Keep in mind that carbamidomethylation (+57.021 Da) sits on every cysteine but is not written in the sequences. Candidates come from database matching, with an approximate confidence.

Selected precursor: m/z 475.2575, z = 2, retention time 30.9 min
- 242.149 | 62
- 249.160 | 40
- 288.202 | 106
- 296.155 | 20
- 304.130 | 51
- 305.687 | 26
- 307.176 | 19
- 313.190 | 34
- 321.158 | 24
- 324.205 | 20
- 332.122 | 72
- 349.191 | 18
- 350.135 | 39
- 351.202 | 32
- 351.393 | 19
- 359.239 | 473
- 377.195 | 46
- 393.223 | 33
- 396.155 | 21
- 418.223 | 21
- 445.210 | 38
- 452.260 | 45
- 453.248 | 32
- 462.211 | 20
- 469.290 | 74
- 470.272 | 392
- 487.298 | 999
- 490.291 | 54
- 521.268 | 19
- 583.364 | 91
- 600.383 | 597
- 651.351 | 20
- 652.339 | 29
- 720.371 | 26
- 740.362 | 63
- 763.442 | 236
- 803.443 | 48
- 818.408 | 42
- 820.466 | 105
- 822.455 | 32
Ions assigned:
288.202  y2 +LR
359.239  y3 +A
487.298  y4 +Q
600.383  y5 +L
763.442  y6 +Y
820.466  y7 +G
350.135  b3 +EGY
469.290  y4-H2O
470.272  y4-NH3
803.443  y7-NH3
332.122  b3-H2O
445.210  b4-H2O
242.149  int LQ
Top candidate: EGYLQALR, confident
Molecular formula: C42H68N12O13; Theoretical neutral mass: 948.5029 Da; Mass error: -2.6 ppm; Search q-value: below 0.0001; From protein: LacI-family transcriptional regulator SucR (CCNA_01195, A0A0H3C7J3); Position in protein: 211-218; Taxon: Caulobacter vibrioides; Precursor neutral mass: 948.500 Da; Order not fixed by the main ion series: L7-R8

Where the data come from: The sample material stems from Caulobacter vibrioides NA1000. Sample conditions: strain: NA1000; material: whole cells. The protease used was trypsin. Data acquired on timsTOF Pro.